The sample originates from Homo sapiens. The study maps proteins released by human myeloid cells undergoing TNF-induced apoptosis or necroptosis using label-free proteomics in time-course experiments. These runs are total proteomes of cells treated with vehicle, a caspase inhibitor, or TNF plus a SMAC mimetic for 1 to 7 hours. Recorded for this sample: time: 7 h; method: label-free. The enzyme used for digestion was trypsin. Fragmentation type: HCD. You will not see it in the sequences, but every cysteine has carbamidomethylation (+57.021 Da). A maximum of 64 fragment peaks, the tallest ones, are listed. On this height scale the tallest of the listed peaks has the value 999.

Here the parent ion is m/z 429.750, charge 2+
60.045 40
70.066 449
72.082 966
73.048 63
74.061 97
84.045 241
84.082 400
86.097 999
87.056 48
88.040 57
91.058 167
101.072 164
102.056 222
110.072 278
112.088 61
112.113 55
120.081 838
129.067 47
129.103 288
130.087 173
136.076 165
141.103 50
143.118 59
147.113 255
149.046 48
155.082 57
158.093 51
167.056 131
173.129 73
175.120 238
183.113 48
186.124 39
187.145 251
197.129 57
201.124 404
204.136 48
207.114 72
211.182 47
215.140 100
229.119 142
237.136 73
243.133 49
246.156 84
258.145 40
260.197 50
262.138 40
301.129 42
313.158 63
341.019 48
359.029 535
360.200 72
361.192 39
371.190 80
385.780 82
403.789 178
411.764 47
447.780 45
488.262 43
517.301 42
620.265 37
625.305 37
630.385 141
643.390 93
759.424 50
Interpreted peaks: y1 +K (147.11); y2 +L (260.20); y4 +EQ (517.30); y5 +L (630.39); y6 +E (759.42); b2 +VE (229.12); y1-H2O (129.10); y1-NH3 (130.09); a2 (201.12); imm. V (72.08); imm. E-H2O (84.05); imm. K-NH3 (84.08); imm. L/I (86.10); imm. Q (101.07); imm. E (102.06)
ID: VELEQLK
Assignment confidence: confident
Elemental formula: C38H67N9O13
Bonds covered: 5 of 6
Precursor neutral mass: 857.485 Da